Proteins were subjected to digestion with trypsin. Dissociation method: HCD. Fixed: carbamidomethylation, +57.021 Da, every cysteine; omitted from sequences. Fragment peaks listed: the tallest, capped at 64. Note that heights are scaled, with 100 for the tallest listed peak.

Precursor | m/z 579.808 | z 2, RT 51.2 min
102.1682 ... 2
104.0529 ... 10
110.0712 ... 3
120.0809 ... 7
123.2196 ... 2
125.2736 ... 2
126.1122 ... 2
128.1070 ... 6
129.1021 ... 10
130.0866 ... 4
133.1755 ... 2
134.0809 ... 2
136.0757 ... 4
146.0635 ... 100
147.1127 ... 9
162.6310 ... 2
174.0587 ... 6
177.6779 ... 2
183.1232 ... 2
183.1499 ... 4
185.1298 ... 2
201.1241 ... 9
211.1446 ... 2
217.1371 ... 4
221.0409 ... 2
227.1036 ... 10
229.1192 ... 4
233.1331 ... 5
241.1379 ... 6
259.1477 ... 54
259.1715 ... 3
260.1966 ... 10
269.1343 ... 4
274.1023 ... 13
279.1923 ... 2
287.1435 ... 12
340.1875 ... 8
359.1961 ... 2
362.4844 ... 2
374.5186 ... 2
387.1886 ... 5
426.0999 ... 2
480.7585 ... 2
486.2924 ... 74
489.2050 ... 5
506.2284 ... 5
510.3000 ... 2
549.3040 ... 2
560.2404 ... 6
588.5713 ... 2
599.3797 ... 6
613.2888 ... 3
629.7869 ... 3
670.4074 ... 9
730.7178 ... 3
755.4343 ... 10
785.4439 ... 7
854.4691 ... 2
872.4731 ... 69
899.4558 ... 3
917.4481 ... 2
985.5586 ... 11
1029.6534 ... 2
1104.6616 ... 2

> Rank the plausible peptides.
(ac)-MISDAIPELK (prob. 0.99)

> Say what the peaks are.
[(147.1127, "y1 +K"), (260.1966, "y2 +L"), (486.2924, "y4 +PE"), (599.3797, "y5 +I"), (670.4074, "y6 +A"), (785.4439, "y7 +D"), (872.4731, "y8 +S"), (985.5586, "y9 +I"), (174.0587, "b1 +(ac)-M"), (287.1435, "b2 +I"), (489.2050, "b4 +SD"), (560.2404, "b5 +A"), (129.1021, "y1-H2O"), (130.0866, "y1-NH3"), (854.4691, "y8-H2O"), (269.1343, "b2-H2O"), (146.0635, "a1"), (259.1477, "a2"), (183.1499, "IP-CO internal"), (185.1298, "AI internal"), (201.1241, "IS internal"), (211.1446, "IP internal"), (227.1036, "PE internal"), (274.1023, "SDA internal"), (340.1875, "IPE internal"), (387.1886, "ISDA internal"), (104.0529, "Imm-M")]